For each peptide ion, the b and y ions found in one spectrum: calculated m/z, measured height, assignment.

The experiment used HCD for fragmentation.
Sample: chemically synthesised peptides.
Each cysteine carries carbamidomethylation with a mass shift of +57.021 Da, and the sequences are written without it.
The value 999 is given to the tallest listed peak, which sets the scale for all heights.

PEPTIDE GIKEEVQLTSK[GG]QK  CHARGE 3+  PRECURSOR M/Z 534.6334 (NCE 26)
147.113 70 y1
171.113 70 b2
275.171 90 y2
279.150 10 b5++
299.208 10 b3
302.674 40 y4++
328.684 80 b6++
353.198 220 y5++
392.714 400 b7++
409.740 130 y6++
428.250 40 b4
449.256 170 b8++
473.769 70 y7++
499.779 160 b9++
517.309 180 y3
557.293 210 b5
604.341 639 y4
652.346 20 y10++
656.361 370 b6
664.364 20 b11++
705.389 999 y5
716.394 200 y11++
728.394 70 b12++
772.936 20 y12++
784.420 420 b7
818.473 480 y6
897.504 100 b8
946.532 40 y7
998.552 20 b9

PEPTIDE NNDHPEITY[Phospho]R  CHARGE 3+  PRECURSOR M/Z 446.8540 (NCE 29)
175.119 100 y1
229.093 20 b2
260.102 170 y3++
316.644 20 y4++
418.149 410 y2
429.691 310 y6++
481.179 20 b4
498.221 160 y7++
519.196 999 y3
555.734 140 y8++
612.756 180 y9++
632.280 280 y4
707.274 10 b6
761.323 110 y5
858.376 679 y6

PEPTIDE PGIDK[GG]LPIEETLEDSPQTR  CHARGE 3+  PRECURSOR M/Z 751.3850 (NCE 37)
155.081 150 b2
175.119 310 y1
251.143 50 y4++
268.166 70 b3
276.167 60 y2
383.193 230 b4
418.237 70 b7++
501.278 310 y4
539.301 30 b9++
588.310 999 y5
625.330 200 b5
703.337 450 y6
738.414 490 b6
832.380 649 y7
835.467 50 b7
945.464 330 y8
948.551 90 b8
1046.511 230 y9
1077.594 50 b9
1175.554 110 y10
1304.596 90 y11
1514.733 50 y13

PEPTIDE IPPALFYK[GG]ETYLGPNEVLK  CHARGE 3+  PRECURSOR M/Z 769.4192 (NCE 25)
147.113 50 y1
211.144 450 b2
260.197 50 y2
308.197 20 b3
350.205 20 y6++
359.265 40 y3
379.234 90 b4
435.258 40 y8++
488.308 20 y4
492.318 80 b5
516.790 30 y9++
567.314 30 y10++
587.319 20 b9++
637.843 20 b10++
639.386 70 b6
699.404 290 y6
719.374 150 b11++
752.904 40 y12++
756.425 999 y7
775.916 30 b12++
802.450 80 b7
804.427 20 b13++
834.436 100 y13++
869.509 480 y8
907.970 60 y14++
964.512 70 y15++
1000.030 30 y16++
1024.030 10 b17++
1032.572 200 y9
1044.588 20 b8
1048.557 999 y17++
1097.083 110 y18++
1133.620 140 y10
1173.630 40 b9
1262.663 90 y11
1274.678 10 b10
1504.801 30 y12
1667.864 20 y13

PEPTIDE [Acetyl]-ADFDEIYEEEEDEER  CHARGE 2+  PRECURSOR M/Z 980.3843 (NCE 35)
175.119 480 y1
229.082 310 b2
304.162 310 y2
376.150 350 b3
433.204 340 y3
491.177 490 b4
548.231 170 y4
620.220 400 b5
677.274 240 y5
733.304 100 b6
806.316 210 y6
935.359 280 y7
1064.401 370 y8
1227.465 999 y9
1340.549 240 y10

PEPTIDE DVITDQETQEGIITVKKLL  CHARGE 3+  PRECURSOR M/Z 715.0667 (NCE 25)
132.102 10 y1
187.144 20 y3++
215.103 380 b2
245.186 20 y2
328.187 170 b3
373.281 20 y3
407.792 10 y7++
429.234 60 b4
501.376 20 y4
544.261 10 b5
621.395 10 y11++
671.919 70 y12++
701.492 30 y6
736.440 100 y13++
800.469 120 y14++
814.576 20 y7
857.983 340 y15++
908.507 999 y16++
965.049 470 y17++

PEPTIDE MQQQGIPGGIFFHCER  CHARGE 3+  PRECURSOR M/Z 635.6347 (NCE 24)
175.119 30 y1
260.106 350 b2
374.663 10 y5++
388.165 110 b3
448.198 40 y6++
464.192 30 y3
516.224 70 b4
561.761 10 y9++
573.245 20 b5
601.251 50 y4
610.287 999 y10++
666.830 50 y11++
686.329 70 b6
695.340 250 y12++
748.320 60 y5
759.370 150 y13++
823.399 300 y14++
887.428 20 y15++
895.388 70 y6
897.425 20 b9
1010.509 10 b10
1122.515 20 y9
1219.568 220 y10

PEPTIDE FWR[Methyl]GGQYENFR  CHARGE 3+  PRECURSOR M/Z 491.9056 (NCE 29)
175.119 200 y1
322.187 180 y2
364.672 70 y5++
373.690 30 b6++
436.230 809 y3
504.272 50 b3
565.273 999 y4
570.781 390 y9++
618.315 200 b5
663.821 989 y10++
728.336 689 y5
746.373 609 b6
909.437 80 b7

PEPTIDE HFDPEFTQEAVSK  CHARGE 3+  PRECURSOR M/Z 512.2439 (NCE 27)
147.113 130 y1
234.145 240 y2
285.135 130 b2
313.632 50 b5++
331.179 30 y6++
333.213 80 y3
381.703 180 y7++
387.166 50 b6++
400.162 350 b3
404.250 180 y4
437.690 90 b7++
455.237 100 y8++
497.214 200 b4
533.293 370 y5
566.241 60 b9++
568.285 20 y10++
601.759 20 b10++
626.257 999 b5
661.352 509 y6
762.399 470 y7
773.325 390 b6
874.373 50 b7
909.468 210 y8
1202.511 20 b10

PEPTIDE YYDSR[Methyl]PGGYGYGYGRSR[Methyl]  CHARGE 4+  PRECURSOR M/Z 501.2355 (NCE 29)
327.134 20 b2
355.191 10 y6++
435.211 20 y12+++
465.233 20 y8++
491.916 20 y13+++
520.927 549 y14+++
559.269 999 y15+++
613.624 699 y16+++
652.313 70 y12++

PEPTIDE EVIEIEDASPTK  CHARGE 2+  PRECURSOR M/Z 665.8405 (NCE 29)
147.113 60 y1
229.118 240 b2
342.202 130 b3
471.245 100 b4
495.243 30 y9++
584.329 10 b5
618.309 769 y6
713.372 40 b6
860.436 689 y8
989.479 999 y9

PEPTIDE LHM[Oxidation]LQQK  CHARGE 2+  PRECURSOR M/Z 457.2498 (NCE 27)
147.113 120 y1
251.150 619 b2
275.171 50 y2
398.186 110 b3
400.708 999 y6++
516.314 110 y4
639.328 110 b5
663.349 629 y5
767.387 60 b6
800.408 40 y6